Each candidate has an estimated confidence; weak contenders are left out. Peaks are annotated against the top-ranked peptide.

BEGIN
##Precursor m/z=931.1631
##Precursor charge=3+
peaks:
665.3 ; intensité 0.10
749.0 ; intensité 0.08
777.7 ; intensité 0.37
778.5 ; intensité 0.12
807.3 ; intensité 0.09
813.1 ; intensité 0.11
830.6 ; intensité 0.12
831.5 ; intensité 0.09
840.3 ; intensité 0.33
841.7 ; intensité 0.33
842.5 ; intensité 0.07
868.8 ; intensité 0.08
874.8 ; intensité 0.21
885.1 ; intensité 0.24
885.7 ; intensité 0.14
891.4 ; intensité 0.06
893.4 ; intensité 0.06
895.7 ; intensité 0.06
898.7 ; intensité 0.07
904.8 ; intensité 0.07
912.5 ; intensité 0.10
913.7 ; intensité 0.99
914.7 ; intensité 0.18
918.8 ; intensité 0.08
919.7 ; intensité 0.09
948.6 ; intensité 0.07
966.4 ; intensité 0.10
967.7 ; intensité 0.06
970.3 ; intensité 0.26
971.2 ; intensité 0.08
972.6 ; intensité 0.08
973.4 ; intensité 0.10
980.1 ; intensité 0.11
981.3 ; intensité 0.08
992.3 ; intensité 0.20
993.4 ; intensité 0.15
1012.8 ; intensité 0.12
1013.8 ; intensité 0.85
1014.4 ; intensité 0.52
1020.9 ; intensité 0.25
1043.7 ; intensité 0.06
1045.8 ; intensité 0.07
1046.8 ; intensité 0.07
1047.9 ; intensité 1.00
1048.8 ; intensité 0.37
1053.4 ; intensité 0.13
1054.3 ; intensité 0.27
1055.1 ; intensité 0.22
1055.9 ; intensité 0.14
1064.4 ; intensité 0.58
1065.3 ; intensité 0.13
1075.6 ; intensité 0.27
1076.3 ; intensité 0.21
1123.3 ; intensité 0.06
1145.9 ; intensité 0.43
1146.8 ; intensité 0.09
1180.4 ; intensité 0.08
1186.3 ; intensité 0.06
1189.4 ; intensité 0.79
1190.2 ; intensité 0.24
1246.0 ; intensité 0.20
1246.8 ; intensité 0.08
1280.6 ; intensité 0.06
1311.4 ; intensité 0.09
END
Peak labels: 830.6 [y8], 749.0 [y14^2+], 777.7 [y15^2+], 813.1 [y16^2+], 841.7 [y17^2+], 885.1 [y18^2+], 913.7 [y19^2+], 970.3 [y20^2+], 1020.9 [y21^2+], 1064.4 [y22^2+], 1145.9 [y23^2+], 1189.4 [y24^2+], 1246.0 [y25^2+], 1311.4 [y26^2+], 874.8 [y26^3+], 665.3 [b6], 966.4 [b9], 912.5 [y9-17], 948.6 [b9-18], 972.6 [b20-18^2+]
Possible peptides: {"VAMLSYSTLGSGAGPDVQKVTEAVALVK": "secure"}
Modifications: none; Calculated monoisotopic mass: 2790.4837 Da; Mass error: -5.8 ppm; Bonds covered: 14 of 27; From protein: Phosphate acetyltransferase (CHLRE_17g699000v5, A0A2K3CNT9); Protein's organism: Chlamydomonas reinhardtii; Measured neutral mass: 2790.467 Da; Residues whose order the peaks leave open: V1-A2, P15-V20, T21-K28

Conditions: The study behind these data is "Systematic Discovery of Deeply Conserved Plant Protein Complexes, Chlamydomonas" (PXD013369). The sample was taken from Chlamydomonas reinhardtii. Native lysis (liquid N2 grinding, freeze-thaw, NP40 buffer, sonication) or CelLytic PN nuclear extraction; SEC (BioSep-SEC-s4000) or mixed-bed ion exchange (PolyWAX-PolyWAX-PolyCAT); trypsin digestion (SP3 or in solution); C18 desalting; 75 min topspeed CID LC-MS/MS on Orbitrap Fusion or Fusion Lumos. Sample conditions: run type: fraction series; strain: UTEX 2337 (cell wall-less); material: whole cells; extract: nuclear extract (CelLytic PN kit); method: size exclusion fractionation (BioSep-SEC-s4000), Orbitrap Fusion; fraction: 34. The sample was digested using trypsin. Expect fragment mass errors of up to 0.5 m/z.